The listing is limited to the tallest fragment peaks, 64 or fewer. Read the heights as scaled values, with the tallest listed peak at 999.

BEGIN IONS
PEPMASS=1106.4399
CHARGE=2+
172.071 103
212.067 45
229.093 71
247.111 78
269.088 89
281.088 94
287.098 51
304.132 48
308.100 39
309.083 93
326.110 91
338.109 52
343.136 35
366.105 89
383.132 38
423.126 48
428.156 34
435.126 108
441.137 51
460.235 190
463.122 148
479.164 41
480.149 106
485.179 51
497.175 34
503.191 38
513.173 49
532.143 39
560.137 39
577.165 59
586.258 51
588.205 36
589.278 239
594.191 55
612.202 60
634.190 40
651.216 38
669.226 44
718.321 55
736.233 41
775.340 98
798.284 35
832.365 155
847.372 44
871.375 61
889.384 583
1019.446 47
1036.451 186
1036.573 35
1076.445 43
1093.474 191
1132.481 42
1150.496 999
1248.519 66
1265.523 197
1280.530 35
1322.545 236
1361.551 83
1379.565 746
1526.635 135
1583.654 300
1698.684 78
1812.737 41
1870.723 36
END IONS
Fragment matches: b2 172.071 | internal NN 229.093 | y2 247.111 | b3-NH3 269.088 | internal GND 287.098 | y3 304.132 | b4-NH3 326.110 | b4 343.136 | b5-NH3 383.132 | y4 460.235 | b6-NH3 497.175 | y5 589.278 | b7-NH3 612.202 | b8-NH3 669.226 | y6 718.321 | y7 775.340 | y8 832.365 | y9-H2O 871.375 | y9 889.384 | y10 1036.451 | y11-NH3 1076.445 | y11 1093.474 | y12-H2O 1132.481 | y12 1150.496 | y13 1265.523 | y14 1322.545 | y15-H2O 1361.551 | y15 1379.565 | y16 1526.635 | y17 1583.654 | y18 1698.684 | y19 1812.737
Likeliest peptide: GNNGGNDGFGGDGGFGGGEERGPM
Confidence: 99%
Modifications: none; Explained intensity: 75%; Backbone bonds with an ion: 20 of 23; Protein match: ATP-dependent RNA helicase glh-1 (glh-1, P34689); Location: 219-242

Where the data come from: Organism(s): Caenorhabditis elegans. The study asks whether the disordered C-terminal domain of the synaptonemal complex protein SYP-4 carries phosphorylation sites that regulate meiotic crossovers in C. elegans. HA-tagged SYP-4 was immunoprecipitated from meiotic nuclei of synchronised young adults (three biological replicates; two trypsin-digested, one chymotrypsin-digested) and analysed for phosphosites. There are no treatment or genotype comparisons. Sample details: strain: syp-4::ha(ie29); gfp::cosa-1(meIs8); genotype: HA-tagged SYP-4, GFP-tagged COSA-1; material: meiotic nuclei from germline; time: young adult (48 hours after L1); medium: peptone-enriched nematode growth medium with E. coli OP50; treatment: bait: anti-HA antibody (SYP-4::HA); extract: anti-HA immunoprecipitation, in-gel digestion. The protease here was chymotrypsin.